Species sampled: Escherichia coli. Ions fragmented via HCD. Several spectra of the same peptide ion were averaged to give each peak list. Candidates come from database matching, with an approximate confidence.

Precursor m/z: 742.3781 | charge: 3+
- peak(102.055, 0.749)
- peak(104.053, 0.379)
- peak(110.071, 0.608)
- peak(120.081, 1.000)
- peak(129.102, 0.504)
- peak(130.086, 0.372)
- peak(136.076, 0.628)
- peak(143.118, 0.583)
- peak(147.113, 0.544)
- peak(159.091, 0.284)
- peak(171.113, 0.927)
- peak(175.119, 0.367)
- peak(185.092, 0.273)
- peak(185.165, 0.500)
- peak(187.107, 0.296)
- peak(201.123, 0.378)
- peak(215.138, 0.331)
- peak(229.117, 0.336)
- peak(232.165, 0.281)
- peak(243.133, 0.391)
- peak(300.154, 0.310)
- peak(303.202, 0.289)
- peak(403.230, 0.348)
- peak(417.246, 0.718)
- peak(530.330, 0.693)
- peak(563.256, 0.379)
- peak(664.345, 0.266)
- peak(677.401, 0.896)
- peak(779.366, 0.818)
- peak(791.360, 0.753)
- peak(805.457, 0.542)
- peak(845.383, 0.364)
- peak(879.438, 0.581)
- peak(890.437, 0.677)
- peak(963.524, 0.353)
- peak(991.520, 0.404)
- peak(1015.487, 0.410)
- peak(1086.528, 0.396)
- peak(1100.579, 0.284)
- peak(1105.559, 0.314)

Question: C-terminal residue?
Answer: That is lysine (K).

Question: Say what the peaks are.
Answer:
ion	m/z
y2 +AK[+14.0157]	232.165
y3 +A	303.202
y4 +N	417.246
y5 +I	530.330
y6 +F	677.401
y7 +Q	805.457
y7++	403.230
y10 +GNE	1105.559
b2 +LG	171.113
b3 +E	300.154
b6 +HNI	664.345
b7 +D	779.366
b9 +VL	991.520
y2-NH3	215.138
a2	143.118
a9	963.524
int(ID-CO)	201.123
int(ID)	229.117
int(LE)	243.133
Imm-E	102.055
Imm-H	110.071
Imm-F	120.081

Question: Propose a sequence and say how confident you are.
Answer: LGEHNIDVLEGNEQFINAAK[+14.0157] (99%)

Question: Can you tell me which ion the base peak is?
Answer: The peak at m/z 120.081 comes from Imm-F, that is, the immonium ion of phenylalanine.

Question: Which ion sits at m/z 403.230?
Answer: m/z 403.230 is due to y7++, that is, the last 7 residues (QFINAAK), charge 2+.